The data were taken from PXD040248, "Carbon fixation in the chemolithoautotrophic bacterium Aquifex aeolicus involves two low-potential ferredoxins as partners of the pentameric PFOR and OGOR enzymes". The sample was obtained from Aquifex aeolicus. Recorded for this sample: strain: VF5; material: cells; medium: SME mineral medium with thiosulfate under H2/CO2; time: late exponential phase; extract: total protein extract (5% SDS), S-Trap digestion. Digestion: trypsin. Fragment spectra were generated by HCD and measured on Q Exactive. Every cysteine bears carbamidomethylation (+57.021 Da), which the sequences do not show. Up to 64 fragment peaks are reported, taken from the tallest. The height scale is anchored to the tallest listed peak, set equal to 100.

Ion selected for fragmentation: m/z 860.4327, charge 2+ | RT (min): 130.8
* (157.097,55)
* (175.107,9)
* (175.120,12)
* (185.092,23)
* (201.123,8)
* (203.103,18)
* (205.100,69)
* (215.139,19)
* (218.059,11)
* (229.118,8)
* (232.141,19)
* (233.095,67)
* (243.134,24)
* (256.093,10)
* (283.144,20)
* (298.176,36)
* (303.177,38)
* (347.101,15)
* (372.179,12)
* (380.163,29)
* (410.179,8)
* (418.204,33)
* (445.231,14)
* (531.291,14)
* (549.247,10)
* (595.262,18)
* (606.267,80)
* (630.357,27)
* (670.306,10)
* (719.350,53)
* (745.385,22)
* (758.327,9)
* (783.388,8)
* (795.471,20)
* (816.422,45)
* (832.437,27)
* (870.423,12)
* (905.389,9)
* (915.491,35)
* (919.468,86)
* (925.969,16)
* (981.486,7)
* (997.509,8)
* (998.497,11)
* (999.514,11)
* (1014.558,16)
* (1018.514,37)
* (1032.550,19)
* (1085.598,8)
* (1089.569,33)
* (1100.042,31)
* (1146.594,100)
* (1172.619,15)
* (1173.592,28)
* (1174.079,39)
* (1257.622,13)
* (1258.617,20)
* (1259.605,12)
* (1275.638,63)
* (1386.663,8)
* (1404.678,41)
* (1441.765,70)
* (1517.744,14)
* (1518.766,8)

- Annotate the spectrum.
  175.107	a2
175.120	y1
185.092	b2-H2O
201.123	internal-LS
203.103	b2
215.139	internal-TL
232.141	y2
243.134	internal-LE
298.176	b3-H2O
372.179	internal-LEE
418.204	y4
445.231	b4
549.247	y5
606.267	y6
670.306	b7-H2O
719.350	y7
783.388	b8-H2O
832.437	y8
870.423	b9-H2O
919.468	y9
1032.550	y10
1089.569	y11
1146.594	y12
1257.622	y13-H2O
1258.617	y13-NH3
1275.638	y13
1386.663	y14-H2O
1404.678	y14

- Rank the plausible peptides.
  TTLEEGGLSIIGMGEGR
Conf.: almost certain, 99%
Probably co-isolated: TMFYGQGAGSHPTASAVVADVIDAGR (3+, m/z 860.08): b2 233.095, y3 303.177, b3 380.163, y5 531.291, y6 630.357, y7 745.385, y8 816.422, y9 915.491, y10 1014.558, y11 1085.598, y15 1441.765